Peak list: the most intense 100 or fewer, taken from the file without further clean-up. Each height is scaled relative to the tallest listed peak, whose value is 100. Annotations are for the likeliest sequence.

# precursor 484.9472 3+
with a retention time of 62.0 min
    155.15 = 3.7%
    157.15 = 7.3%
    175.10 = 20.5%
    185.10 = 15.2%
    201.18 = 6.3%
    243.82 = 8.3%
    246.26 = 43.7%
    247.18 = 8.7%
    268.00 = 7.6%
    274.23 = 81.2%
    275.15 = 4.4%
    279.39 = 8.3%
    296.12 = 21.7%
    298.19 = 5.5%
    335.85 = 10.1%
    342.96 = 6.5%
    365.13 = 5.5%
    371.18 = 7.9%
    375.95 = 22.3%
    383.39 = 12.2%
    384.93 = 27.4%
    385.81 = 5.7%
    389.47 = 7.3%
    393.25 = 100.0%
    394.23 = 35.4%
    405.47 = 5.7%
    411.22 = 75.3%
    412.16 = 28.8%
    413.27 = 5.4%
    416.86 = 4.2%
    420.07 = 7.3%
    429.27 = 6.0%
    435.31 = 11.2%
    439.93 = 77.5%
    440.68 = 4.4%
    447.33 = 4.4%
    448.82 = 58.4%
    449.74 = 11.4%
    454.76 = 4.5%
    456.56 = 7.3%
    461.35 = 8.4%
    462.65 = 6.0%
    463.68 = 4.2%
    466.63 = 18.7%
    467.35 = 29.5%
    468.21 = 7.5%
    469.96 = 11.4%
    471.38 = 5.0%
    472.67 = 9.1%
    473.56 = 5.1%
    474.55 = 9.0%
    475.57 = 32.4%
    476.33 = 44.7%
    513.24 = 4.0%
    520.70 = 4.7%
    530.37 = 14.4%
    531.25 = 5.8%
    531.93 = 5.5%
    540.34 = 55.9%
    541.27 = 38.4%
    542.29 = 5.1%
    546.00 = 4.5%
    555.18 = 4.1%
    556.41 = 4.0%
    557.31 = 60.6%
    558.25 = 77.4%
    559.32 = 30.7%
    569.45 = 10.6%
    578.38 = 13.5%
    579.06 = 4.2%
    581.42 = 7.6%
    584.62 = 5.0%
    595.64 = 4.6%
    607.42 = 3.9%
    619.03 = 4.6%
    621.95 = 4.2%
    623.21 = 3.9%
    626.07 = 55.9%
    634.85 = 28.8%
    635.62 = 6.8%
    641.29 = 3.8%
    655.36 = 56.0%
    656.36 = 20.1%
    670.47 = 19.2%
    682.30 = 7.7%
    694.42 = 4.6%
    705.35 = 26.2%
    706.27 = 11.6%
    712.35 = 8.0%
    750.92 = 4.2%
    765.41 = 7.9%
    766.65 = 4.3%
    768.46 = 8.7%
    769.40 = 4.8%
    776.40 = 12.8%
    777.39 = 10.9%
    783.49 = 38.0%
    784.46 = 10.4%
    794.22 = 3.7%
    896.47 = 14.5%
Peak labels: 175.10 y1 +R; 274.23 y2 +V; 243.82 y4^2 +PD; 557.31 y5 +A; 279.39 y5^2; 670.47 y6 +L; 335.85 y6^2; 472.67 y9^2 +TAT; 578.38 y11^2 +DP; 634.85 y12^2 +I; 185.10 b2 +AI; 298.19 b3 +I; 682.30 b7; 783.49 b8 +T; 896.47 b9 +L; 448.82 b9^2; 569.45 y11-H2O^2; 383.39 b8-H2O^2; 439.93 b9-H2O^2; 475.57 b10-H2O^2; 784.46 b8 isotope
Peptide candidates:
  AIIDPTATLAPDVR	almost certain, 99%
Monoisotopic mass: 1451.7984 Da
Mass error: +14.7 ppm
Matched intensity: 31%
Bond coverage: 9 of 13
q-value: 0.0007

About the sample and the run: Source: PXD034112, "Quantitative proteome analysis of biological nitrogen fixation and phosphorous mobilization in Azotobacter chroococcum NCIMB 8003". Recorded for this sample: organism: Azotobacter chroococcum; strain: NCIMB 8003; material: cells. The digestion used trypsin. Spectra were recorded on Orbitrap Fusion using CID fragmentation. Fragments were measured at unit resolution, so match them within 0.5 m/z.